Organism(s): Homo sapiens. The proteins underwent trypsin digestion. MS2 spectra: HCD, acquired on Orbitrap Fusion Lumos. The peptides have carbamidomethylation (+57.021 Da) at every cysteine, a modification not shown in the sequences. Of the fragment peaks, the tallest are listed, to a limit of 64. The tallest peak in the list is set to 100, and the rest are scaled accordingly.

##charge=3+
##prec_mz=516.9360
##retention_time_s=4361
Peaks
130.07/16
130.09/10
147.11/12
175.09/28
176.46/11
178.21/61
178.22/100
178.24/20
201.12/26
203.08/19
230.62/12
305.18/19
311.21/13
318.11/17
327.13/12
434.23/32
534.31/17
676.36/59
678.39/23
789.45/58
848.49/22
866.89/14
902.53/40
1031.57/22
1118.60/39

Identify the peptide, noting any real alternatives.
MADLSELLK[GG]EGTK (99%)

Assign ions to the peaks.
y5 at 676.36; y6 at 789.45; y7 at 902.53; y9 at 1118.60; y4 at 434.23; a2 at 175.09; internal-LS at 201.12; y8 at 1031.57; y3 at 305.18; b2 at 203.08; b3 at 318.11; y1 at 147.11; y1-NH3 at 130.09

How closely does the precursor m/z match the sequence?
From the calculated m/z, 516.9361, an error of -0.2 ppm follows.

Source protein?
Heme oxygenase 2 (HMOX2, P30519), residues 30 to 42.

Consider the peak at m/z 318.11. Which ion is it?
The ion observed at m/z 318.11 is b3. It represents the first 3 residues (MAD), charge 1+.